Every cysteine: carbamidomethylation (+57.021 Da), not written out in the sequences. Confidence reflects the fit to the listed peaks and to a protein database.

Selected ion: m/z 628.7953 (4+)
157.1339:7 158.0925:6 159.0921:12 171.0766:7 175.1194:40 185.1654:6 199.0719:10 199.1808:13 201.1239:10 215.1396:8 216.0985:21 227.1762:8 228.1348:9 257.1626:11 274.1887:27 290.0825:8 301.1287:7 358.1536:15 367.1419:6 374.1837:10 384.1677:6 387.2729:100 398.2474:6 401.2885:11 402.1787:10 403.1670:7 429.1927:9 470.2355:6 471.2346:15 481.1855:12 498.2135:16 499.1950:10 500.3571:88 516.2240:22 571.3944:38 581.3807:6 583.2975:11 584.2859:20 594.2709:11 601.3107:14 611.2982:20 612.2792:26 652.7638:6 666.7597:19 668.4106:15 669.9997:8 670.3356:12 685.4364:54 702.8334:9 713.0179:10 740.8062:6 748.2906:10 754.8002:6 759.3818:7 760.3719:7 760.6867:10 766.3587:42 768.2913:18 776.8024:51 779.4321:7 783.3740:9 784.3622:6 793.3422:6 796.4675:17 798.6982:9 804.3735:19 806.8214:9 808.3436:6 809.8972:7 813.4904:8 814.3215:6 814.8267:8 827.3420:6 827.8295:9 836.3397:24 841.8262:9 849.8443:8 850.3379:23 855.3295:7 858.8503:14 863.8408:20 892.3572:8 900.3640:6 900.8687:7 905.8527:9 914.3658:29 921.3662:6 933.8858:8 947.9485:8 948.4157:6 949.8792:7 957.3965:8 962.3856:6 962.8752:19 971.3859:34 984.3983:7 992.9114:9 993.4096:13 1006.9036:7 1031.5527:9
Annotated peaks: y1 175.1194, y2 274.1887, y3 387.2729, y4 500.3571, y5 571.3944, y6 685.4364, y7 813.4904, y12²⁺ 702.8334, y13²⁺ 759.3818, y14²⁺ 809.8972, y16²⁺ 947.9485, b2 216.0985, y1-NH3 158.0925, y2-NH3 257.1626, y6-NH3 668.4106, y7-NH3 796.4675, b2-NH3 199.0719, b6-NH3 748.2906, internal CEL 403.1670
Match: TNCELFETLGEYGFQNALLVR and a calcium ion in place of two protons (+37.947 Da), position not fixed by the fragments - 0.90
Source protein: Albumin (ALB, A0A6J2DJK1)
Measured neutral mass: 2511.152 Da

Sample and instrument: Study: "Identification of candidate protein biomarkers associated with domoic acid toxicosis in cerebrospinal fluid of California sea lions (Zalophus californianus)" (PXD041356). The analysed material came from Zalophus californianus. The digestion used trypsin. The mass spectrometer was Orbitrap Fusion Lumos.